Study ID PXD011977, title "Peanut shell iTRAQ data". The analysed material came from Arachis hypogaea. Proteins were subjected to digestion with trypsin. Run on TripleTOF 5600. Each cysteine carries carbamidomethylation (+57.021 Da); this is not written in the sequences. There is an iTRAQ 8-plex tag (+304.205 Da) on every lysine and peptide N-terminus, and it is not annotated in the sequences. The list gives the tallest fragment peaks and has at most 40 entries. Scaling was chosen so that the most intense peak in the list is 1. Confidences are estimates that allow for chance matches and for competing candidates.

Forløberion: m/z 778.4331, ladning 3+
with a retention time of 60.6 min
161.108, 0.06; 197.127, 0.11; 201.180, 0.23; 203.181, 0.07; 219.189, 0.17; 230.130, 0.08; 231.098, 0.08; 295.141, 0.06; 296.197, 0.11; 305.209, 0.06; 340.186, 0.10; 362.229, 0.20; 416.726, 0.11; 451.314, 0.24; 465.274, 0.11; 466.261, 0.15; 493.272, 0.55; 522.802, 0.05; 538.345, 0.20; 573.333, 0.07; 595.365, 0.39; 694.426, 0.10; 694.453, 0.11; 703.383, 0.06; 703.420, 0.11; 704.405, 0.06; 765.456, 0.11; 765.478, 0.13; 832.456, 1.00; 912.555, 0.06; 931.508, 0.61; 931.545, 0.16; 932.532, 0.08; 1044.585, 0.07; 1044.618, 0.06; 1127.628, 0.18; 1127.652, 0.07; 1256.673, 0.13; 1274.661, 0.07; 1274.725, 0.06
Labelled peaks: y1 (451.314); y2 (538.345); y3 (595.365); y4 (694.453); y5 (765.478); y6 (912.555); b1 (362.229); b2 (493.272); b4 (703.420); b5 (832.456); b6 (931.508); b7 (1044.618); b8-H2O (1127.652); b9-H2O (1256.673); a2 (465.274); internal TE (231.098); internal PLE (340.186); whole tag (305.209)
Ranking:
1. GMPLEVITEFFAVGSK [high, 99%]
Mods: only the fixed ones
Chemical formula: C94[13C]14H173N23[15N]2O29S
Theoretical neutral mass: 2332.2962 Da
Precursor error: -8.0 ppm
Explained intensity: 66%
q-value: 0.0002
Order taken from the database: P3-L4, T8-F10